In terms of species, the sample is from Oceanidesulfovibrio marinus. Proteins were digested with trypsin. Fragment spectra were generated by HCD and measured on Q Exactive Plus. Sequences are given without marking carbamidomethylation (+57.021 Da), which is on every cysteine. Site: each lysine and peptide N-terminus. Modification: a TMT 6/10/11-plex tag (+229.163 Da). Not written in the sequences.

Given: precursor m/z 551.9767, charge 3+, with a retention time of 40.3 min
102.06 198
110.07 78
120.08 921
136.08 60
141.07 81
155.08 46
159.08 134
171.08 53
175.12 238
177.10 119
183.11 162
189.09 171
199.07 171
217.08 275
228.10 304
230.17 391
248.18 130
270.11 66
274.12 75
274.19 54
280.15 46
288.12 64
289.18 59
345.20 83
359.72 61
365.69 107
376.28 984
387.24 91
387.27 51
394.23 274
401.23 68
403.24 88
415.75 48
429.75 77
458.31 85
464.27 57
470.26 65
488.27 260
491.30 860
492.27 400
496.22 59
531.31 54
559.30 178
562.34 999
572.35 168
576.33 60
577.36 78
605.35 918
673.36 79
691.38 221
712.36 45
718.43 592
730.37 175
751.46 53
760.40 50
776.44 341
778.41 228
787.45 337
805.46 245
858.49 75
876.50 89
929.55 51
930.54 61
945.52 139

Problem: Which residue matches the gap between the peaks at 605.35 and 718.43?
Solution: The match is leucine or isoleucine (L/I): gap 113.08, residue mass 113.08.

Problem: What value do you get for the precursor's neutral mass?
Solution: (m/z − 1.00728) × 3 = 1652.908 Da.

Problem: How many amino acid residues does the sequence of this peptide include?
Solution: 11 residues long.

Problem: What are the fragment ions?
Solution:
376.28: y1
491.30: y2
562.34: y3
691.38: y4
778.41: y5
345.20: b1
492.27: b2
605.35: b3
718.43: b4
805.46: b5
876.50: b6
760.40: y5-H2O
787.45: b5-H2O
858.49: b6-H2O
945.52: b7-H2O
464.27: a2
577.36: a3
141.07: int SA-H2O
159.08: int SA
189.09: int SE-CO
199.07: int SE-H2O
217.08: int SE
270.11: int ASE-H2O
288.12: int ASE
102.06: imm. E
120.08: imm. F
230.17: tag ion

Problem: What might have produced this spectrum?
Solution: DFILSASEADK, probability 0.99
Looks chimeric with: GNSANGFGFNALVR, charge 3, m/z 551.63; its peaks: y1 175.12, y2 274.19, y3 387.27, b2 401.23, y4 458.31, b3 488.27, b4 559.30, y5 572.35, b6 730.37, y7 776.44